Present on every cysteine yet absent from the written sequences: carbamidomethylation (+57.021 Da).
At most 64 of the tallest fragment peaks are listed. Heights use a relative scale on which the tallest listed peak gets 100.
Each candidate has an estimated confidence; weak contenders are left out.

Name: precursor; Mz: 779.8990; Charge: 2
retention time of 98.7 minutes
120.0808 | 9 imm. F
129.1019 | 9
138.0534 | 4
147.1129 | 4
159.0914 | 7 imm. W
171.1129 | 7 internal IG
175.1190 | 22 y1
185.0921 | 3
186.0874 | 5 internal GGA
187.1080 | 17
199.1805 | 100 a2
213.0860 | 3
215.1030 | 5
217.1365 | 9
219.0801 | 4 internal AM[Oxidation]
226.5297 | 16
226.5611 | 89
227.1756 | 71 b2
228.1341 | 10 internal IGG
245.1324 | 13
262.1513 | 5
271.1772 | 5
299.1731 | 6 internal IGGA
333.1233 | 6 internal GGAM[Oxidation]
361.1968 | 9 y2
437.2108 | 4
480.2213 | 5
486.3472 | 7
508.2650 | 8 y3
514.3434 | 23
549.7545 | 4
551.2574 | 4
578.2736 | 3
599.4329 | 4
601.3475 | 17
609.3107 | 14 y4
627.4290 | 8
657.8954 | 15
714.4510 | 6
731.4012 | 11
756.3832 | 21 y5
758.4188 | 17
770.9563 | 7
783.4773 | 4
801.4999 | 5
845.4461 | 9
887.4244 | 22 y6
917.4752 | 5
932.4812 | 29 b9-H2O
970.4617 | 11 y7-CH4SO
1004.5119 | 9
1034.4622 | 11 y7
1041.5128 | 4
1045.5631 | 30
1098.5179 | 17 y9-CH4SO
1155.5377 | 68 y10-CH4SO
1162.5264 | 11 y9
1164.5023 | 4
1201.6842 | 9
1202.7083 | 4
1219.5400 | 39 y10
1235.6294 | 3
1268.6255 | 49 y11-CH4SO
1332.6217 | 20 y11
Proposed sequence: IIIGGAM[Oxidation]MFTFWR
Probability correct: 0.99
Modified residues: oxidation on M7
Protein: Phosphoglycerate kinase (pgk, A0A1M7T5Y9)
Location: 215-227

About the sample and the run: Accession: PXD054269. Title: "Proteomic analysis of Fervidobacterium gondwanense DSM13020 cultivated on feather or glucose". This sample is of Fervidobacterium gondwanense DSM 13020 origin. enzyme=trypsin. Instrument = Orbitrap Exploris 480.